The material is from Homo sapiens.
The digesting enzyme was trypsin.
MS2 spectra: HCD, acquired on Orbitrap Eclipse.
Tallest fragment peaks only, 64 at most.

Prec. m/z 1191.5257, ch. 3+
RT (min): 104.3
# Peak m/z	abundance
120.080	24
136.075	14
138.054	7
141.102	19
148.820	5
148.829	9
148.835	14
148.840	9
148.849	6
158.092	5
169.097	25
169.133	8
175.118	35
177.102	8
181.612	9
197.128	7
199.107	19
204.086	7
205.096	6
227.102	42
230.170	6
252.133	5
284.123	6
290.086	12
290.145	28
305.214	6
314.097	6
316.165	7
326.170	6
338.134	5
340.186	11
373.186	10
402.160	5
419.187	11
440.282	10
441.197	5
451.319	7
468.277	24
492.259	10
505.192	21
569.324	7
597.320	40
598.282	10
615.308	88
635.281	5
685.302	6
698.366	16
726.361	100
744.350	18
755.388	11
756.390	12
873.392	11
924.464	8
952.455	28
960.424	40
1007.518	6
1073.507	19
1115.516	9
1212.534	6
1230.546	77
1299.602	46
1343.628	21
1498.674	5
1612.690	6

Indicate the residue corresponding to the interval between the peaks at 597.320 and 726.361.
Taking the difference yields 129.041, in agreement with glutamate (E), residue mass 129.043.

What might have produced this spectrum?
[TMTpro]-YEEPEYDIPAFGFDS[Phospho]EPELSEEPVEDR - 0.99

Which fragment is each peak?
m/z 175.118: y1+
m/z 290.145: y2+
m/z 419.187: y3+
m/z 615.308: y5+
m/z 744.350: y6+
m/z 873.392: y7+
m/z 960.424: y8+
m/z 1073.507: y9+
m/z 1299.602: y11+
m/z 468.277: b1+
m/z 597.320: b2+
m/z 726.361: b3+
m/z 952.455: b5+
m/z 1115.516: b6+
m/z 1230.546: b7+
m/z 1343.628: b8+
m/z 158.092: y1-NH3+
m/z 402.160: y3-NH3+
m/z 598.282: y5-NH3+
m/z 1612.690: y14-H3PO4+
m/z 1212.534: b7-H2O+
m/z 440.282: a1+
m/z 569.324: a2+
m/z 698.366: a3+
m/z 924.464: a5+
m/z 141.102: PA-CO internal
m/z 169.097: PA internal
m/z 169.133: PV-CO internal
m/z 177.102: FG-CO internal
m/z 197.128: PV internal
m/z 199.107: EP-CO internal
m/z 205.096: FG internal
m/z 227.102: EP internal
m/z 316.165: PAF internal
m/z 326.170: DIP internal
m/z 340.186: PEL internal
m/z 373.186: PAFG internal
m/z 441.197: PVED internal
m/z 505.192: PEYD internal
m/z 635.281: PAFGFD internal
m/z 685.302: PELSEE internal
m/z 120.080: imm F
m/z 136.075: imm Y
m/z 305.214: tag ion

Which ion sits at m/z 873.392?
At m/z 873.392 the ion is y7+, which denotes the last 7 residues (EEPVEDR), charge 1+.

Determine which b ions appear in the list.
b1, b2, b3, b5, b6, b7 and b8.